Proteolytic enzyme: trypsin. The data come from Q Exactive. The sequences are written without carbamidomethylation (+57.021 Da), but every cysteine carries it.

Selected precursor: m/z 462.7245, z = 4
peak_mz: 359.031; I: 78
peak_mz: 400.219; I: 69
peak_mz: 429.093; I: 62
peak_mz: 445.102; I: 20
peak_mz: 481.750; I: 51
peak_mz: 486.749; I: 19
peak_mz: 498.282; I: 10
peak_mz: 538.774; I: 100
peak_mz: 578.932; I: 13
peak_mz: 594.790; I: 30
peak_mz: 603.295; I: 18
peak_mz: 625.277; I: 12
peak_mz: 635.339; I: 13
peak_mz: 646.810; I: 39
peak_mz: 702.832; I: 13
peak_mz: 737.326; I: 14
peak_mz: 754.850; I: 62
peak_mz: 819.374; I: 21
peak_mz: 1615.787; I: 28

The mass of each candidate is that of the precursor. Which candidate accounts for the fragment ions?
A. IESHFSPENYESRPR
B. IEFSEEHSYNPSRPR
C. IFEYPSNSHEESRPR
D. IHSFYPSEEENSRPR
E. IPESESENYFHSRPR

IPESESENYFHSRPR, option E.

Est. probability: 99%
Peaks accounted for: 400.219 -> y6(2+), 481.750 -> y7(2+), 498.282 -> y4-17, 538.774 -> y8(2+), 578.932 -> y14(3+), 603.295 -> y9(2+), 625.277 -> b6-18, 635.339 -> y5-17, 646.810 -> y10(2+), 754.850 -> y12(2+), 819.374 -> y13(2+)